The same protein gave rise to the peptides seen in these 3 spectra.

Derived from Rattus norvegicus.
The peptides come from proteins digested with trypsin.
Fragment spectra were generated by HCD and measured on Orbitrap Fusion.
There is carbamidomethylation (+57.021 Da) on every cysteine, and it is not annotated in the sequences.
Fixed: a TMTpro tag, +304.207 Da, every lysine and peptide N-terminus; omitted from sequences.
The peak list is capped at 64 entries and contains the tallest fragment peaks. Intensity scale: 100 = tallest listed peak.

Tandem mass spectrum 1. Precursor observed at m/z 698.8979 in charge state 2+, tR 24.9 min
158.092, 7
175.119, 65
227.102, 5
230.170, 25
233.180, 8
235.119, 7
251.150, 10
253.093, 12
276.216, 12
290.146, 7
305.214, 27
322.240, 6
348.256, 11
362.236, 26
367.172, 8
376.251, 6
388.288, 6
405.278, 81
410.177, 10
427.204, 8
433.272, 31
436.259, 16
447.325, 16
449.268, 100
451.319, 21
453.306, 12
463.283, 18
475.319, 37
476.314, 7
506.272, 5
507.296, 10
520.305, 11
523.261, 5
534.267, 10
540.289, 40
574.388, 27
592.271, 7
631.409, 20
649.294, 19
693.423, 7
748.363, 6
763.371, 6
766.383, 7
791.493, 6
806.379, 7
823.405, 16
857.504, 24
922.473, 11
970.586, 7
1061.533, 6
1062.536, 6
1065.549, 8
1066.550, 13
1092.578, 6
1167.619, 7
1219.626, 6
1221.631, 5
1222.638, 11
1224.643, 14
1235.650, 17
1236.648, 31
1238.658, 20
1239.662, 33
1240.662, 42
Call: GLVGPELHDR (0.99)
Peak labels:
| m/z | ion |
|---|---|
| 175.119 | y(1) |
| 540.289 | y(4) |
| 475.319 | b(2) |
| 305.214 | cleaved tag |
| 574.388 | b(3) |
| 362.236 | b(1) |
| 857.504 | b(6) |
| 631.409 | b(4) |
| 447.325 | a(2) |
| 823.405 | y(7) |
| 922.473 | y(8) |
| 410.177 | y(3)-NH3 |
| 427.204 | y(3) |
| 766.383 | y(6) |
| 806.379 | y(7)-NH3 |
| 158.092 | y(1)-NH3 |
| 970.586 | b(7) |
| 290.146 | y(2) |
| 592.271 | internal-PELHD |
| 523.261 | y(4)-NH3 |

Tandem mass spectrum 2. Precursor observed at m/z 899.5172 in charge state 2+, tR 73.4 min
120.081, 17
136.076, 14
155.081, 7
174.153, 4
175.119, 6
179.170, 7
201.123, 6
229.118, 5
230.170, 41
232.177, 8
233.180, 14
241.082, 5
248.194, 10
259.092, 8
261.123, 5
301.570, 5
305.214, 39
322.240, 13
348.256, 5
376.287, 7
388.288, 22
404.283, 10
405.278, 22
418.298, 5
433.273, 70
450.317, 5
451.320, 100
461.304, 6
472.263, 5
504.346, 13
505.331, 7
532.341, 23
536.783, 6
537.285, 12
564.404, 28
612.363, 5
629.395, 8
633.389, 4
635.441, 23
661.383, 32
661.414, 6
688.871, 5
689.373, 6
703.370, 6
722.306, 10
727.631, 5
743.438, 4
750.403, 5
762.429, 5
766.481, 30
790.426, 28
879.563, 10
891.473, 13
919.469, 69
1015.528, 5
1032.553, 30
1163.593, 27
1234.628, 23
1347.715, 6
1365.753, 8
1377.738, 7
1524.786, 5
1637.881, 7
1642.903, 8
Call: QVEEEIMALK (0.99)
Peak labels:
| m/z | ion |
|---|---|
| 451.320 | y(1) |
| 433.273 | b(1) |
| 919.469 | b(5) |
| 305.214 | cleaved tag |
| 661.383 | b(3) |
| 1032.553 | b(6) |
| 766.481 | y(4) |
| 790.426 | b(4) |
| 564.404 | y(2) |
| 1163.593 | b(7) |
| 635.441 | y(3) |
| 1234.628 | b(8) |
| 532.341 | b(2) |
| 405.278 | a(1) |
| 891.473 | a(5) |
| 504.346 | a(2) |
| 879.563 | y(5) |
| 259.092 | internal-EE |
| 1365.753 | y(9) |
| 201.123 | internal-VE-CO |
| 1347.715 | b(9) |
| 241.082 | internal-EE-H2O |
| 762.429 | a(4) |
| 229.118 | internal-VE |
| 1015.528 | b(6)-NH3 |
| 633.389 | a(3) |

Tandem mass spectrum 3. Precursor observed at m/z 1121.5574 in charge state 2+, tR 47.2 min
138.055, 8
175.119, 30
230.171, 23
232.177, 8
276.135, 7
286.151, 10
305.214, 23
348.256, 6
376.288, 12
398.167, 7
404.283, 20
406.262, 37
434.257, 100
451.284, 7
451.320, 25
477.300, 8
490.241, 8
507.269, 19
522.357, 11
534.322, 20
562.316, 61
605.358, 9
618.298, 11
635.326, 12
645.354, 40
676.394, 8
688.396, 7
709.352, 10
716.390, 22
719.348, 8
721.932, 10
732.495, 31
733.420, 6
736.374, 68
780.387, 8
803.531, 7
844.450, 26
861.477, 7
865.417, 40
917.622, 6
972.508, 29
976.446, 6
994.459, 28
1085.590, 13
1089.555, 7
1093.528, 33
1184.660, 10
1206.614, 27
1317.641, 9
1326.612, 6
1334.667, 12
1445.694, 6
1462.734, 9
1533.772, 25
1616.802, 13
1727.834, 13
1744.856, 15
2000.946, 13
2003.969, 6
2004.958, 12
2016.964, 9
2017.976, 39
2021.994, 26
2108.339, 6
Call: EQM(+15.99)AQQLVEETQGFQR (0.99)
Peak labels:
| m/z | ion |
|---|---|
| 434.257 | b(1) |
| 736.374 | y(6) |
| 562.316 | b(2) |
| 865.417 | y(7) |
| 645.354 | b(3)-CH4SO |
| 406.262 | a(1) |
| 1093.528 | y(9) |
| 175.119 | y(1) |
| 972.508 | b(6)-CH4SO |
| 994.459 | y(8) |
| 1206.614 | y(10) |
| 844.450 | b(5)-CH4SO |
| 1533.772 | y(13) |
| 305.214 | cleaved tag |
| 716.390 | b(4)-CH4SO |
| 534.322 | a(2) |
| 507.269 | y(4) |
| 1744.856 | y(15)-CH4SO |
| 1616.802 | y(14)-CH4SO |
| 1085.590 | b(7)-CH4SO |
| 1334.667 | y(11) |
| 635.326 | y(5) |
| 618.298 | y(5)-NH3 |
| 1184.660 | b(8)-CH4SO |
| 286.151 | y(2)-NH3 |
| 709.352 | b(3) |
| 1317.641 | y(11)-NH3 |
| 1462.734 | y(12) |
| 780.387 | b(4) |
| 719.348 | y(6)-NH3 |
| 490.241 | y(4)-NH3 |
| 1089.555 | precursor-CH4SO²⁺ |
| 276.135 | internal-FQ |
| 1445.694 | y(12)-NH3 |
| 976.446 | y(8)-H2O |

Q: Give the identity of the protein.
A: Plectin (Plec, P30427).